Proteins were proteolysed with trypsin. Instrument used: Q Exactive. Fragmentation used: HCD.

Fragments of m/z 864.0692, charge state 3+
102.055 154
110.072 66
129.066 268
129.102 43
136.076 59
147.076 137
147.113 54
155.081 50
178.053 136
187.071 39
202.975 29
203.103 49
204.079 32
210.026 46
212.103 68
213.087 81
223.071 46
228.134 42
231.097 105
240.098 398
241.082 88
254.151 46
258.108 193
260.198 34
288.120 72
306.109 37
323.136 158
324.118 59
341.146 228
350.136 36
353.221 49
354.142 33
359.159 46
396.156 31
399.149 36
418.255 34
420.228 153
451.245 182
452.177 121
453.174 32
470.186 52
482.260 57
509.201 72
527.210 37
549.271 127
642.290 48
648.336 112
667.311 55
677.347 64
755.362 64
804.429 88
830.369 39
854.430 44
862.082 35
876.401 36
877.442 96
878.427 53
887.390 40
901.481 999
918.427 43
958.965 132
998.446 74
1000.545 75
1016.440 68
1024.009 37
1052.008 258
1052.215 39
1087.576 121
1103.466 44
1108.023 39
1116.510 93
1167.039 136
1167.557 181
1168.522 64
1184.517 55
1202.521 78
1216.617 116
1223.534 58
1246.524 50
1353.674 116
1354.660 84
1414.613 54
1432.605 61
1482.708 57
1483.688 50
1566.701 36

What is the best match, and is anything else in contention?
EQTEGEYSALEHESVPGVVEC(+57.02)LK
Confidence: 99%
Next best: none

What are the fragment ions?
901.481 y8 | 240.098 b2-H2O | 1052.008 y19++ | 341.146 b3-H2O | 258.108 b2 | 451.245 y8++ | 102.055 a1 | 420.228 y3 | 1167.039 y21++ | 958.965 y17++ | 549.271 y4 | 1087.576 y10 | 1216.617 y11 | 1353.674 y12 | 648.336 y5 | 231.097 int. TE | 877.442 y16++ | 1116.510 y20++ | 241.082 b2-NH3 | 804.429 y7 | 213.087 int. TE-H2O | 1000.545 y9 | 288.120 int. TEG | 110.072 imm(H) | 677.347 y12++ | 136.076 imm(Y) | 482.260 int. PGVVE | 1482.708 y13 | 147.113 y1 | 470.186 b4-H2O | 155.081 int. PG | 203.103 int. TE-CO | 353.221 int. VPGV | 642.290 int. PGVVEC(+57.02) | 359.159 b3 | 254.151 int. VPG | 129.102 y1-H2O | 187.071 int. EG | 1108.023 y20-NH3++ | 527.210 b5-H2O | 350.136 int. GEY | 260.198 y2 | 354.142 int. HES

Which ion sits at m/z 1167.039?
The peak at m/z 1167.039 is y21++: the last 21 residues (TEGEYSALEHESVPGVVECLK), charge 2+.

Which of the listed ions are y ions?
y1, y2, y3, y4, y5, y7, y8, y9, y10, y11, y12, y13, y16, y17, y19, y20 and y21.

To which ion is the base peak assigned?
The annotation at m/z 901.481 is y8, which stands for the last 8 residues (PGVVECLK), charge 1+.

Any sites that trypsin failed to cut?
No site was missed.